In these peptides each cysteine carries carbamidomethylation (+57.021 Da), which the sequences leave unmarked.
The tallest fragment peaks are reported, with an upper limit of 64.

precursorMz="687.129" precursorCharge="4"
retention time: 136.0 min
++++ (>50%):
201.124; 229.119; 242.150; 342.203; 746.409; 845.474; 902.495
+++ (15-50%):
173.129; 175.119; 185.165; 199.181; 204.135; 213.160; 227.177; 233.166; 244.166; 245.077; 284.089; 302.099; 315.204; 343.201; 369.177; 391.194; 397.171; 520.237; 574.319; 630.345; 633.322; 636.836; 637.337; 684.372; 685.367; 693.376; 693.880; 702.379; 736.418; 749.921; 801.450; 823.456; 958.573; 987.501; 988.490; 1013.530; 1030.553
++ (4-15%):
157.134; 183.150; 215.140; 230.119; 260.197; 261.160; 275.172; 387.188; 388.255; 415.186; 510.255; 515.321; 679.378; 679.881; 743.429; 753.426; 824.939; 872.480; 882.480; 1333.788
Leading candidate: KAFAE(me)AE(me)KNAPSIIFIDEIDSIAPK [0.05] or KAFAEAE(me)K(me)NAPSIIFIDEIDSIAPK [0.05] or KAFAE(me)AEK(me)NAPSIIFIDEIDSIAPK [0.05] or K(me)AFAE(me)AEKNAPSIIFIDEIDSIAPK [0.05]
The site of the modification is ambiguous.
Marked peaks (top candidate): 244.166 (y2) | 315.204 (y3) | 515.321 (y5) | 630.345 (y6) | 636.836 (b12(2+)) | 637.337 (b12(2+)+i) | 684.372 (b13-18(2+)) | 693.376 (b13(2+)) | 693.880 (b13(2+)+i) | 743.429 (y7) | 749.921 (b14(2+)) | 823.456 (b15(2+)) | 872.480 (y8) | 987.501 (y9)

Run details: Protein digestion was performed with trypsin. Run on Q Exactive.